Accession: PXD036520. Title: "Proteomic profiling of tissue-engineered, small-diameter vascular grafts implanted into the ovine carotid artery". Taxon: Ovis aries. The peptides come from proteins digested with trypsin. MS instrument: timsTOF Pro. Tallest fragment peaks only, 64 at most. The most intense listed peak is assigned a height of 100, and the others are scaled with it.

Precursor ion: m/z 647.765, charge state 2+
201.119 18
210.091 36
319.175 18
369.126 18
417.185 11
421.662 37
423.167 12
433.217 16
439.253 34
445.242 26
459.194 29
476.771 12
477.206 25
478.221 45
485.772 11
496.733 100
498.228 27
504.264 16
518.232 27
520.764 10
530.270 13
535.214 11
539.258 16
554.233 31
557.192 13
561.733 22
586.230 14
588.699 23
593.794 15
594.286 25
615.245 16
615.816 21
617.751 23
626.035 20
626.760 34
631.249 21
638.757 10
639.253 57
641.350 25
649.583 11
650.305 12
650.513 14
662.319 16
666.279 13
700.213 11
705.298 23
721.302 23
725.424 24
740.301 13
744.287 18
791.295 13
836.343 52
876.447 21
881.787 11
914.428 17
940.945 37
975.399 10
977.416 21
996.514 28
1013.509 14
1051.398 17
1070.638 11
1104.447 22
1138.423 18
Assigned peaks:
- y3, 319.18
- y5, 433.22
- b3, 459.19
- b4-NH3, 557.19
- b5, 631.25
- prec-H2O(2+), 638.76
- prec-NH3(2+), 639.25
- y8, 721.30
- b6, 791.30
- y9, 836.34
- y10-NH3, 975.40
- y11-NH3, 1104.45
Candidate peptides: {"[Acetyl]-MERDGC[Carbamidomethyl]AGGGSR": "firm, 99%"}
Modifications: acetylation on the N-terminus and carbamidomethylation on C6
Theoretical neutral mass: 1293.5190 Da
Explained intensity: 20%
Bonds covered: 6 of 11
Species: Ovis aries